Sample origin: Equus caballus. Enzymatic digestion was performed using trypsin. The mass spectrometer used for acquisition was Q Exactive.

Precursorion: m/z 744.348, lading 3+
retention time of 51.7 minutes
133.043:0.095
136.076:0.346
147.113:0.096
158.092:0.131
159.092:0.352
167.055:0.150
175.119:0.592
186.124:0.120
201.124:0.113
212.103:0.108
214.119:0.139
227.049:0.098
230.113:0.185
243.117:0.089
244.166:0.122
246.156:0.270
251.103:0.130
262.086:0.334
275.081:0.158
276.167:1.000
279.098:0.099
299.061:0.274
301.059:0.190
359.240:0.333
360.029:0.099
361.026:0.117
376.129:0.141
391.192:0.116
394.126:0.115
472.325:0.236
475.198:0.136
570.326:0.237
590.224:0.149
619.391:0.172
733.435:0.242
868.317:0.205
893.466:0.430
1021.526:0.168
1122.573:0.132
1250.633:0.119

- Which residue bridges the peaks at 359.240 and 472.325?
  With a residue mass of 113.084, leucine or isoleucine (L/I) matches the gap of 113.085.

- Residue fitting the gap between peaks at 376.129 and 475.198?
  The interval measures 99.069 and matches valine (V), residue mass 99.068.

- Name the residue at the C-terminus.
  R (arginine).

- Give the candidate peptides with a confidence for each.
  TC(+57.02)NVDYDIGATQC(+57.02)NFILAR
ID confidence: 0.99

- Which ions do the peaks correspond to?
  175.119 → y1+
893.466 → y7+
136.076 → imm(Y)
262.086 → b2+
359.240 → y3+
246.156 → y2+
733.435 → y6+
472.325 → y4+
868.317 → b7+
230.113 → internal TQ
619.391 → y5+
1021.526 → y8+
275.081 → internal C(+57.02)N
590.224 → b5+
376.129 → b3+
214.119 → internal NV
475.198 → b4+
1122.573 → y9+
158.092 → y1-NH3+
251.103 → internal DY-CO
186.124 → internal NV-CO
1250.633 → y11+
394.126 → internal DYD
212.103 → internal TQ-H2O
279.098 → internal DY
133.043 → imm(C(cam))

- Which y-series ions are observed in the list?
  y1, y2, y3, y4, y5, y6, y7, y8, y9 and y11.

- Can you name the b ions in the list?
  b2, b3, b4, b5 and b7.

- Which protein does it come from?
  Adipocyte enhancer-binding protein 1 (AEBP1, F7C2Y5), residues 972 to 990.

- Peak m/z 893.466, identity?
  The ion observed at m/z 893.466 is y7+. It represents the last 7 residues (CNFILAR), charge 1+.